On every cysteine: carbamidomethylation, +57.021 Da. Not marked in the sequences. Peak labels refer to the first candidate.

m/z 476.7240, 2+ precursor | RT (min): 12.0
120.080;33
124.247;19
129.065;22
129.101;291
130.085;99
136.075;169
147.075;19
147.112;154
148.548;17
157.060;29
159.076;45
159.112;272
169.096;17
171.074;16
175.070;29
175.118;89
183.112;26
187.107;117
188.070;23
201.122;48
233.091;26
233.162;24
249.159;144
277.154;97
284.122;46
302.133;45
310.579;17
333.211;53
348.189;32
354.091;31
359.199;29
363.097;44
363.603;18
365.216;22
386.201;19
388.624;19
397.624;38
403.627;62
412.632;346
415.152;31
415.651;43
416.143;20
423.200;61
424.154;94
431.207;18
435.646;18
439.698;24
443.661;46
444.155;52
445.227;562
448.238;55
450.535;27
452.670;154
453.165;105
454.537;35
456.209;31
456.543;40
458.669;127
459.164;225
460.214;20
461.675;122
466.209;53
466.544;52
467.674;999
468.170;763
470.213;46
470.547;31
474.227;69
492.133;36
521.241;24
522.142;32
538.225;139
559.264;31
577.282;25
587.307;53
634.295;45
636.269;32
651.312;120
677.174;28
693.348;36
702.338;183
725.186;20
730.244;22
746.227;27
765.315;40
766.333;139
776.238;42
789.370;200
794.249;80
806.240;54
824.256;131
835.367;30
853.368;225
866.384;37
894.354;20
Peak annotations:
m/z 159.11: a2
m/z 169.10: b2-H2O
m/z 175.12: y1
m/z 187.11: b2
m/z 284.12: b3-H2O
m/z 302.13: b3
m/z 359.20: y3-CH4SO
m/z 423.20: y3
m/z 474.23: y4-CH4SO
m/z 538.23: y4
m/z 587.31: y5-CH4SO
m/z 651.31: y5
m/z 702.34: y6-CH4SO
m/z 766.33: y6
m/z 789.37: y7-CH4SO
m/z 853.37: y7
Candidate: VSDIDTM[Oxidation]R
How sure: 0.99
Error: +0.3 ppm; Intensity explained: 21%; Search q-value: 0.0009; Protein's organism: Caenorhabditis elegans

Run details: The sample was sourced from Caenorhabditis elegans. Peptides were generated by digestion with trypsin. Instrument: Orbitrap Exploris 480 (fragmentation by HCD).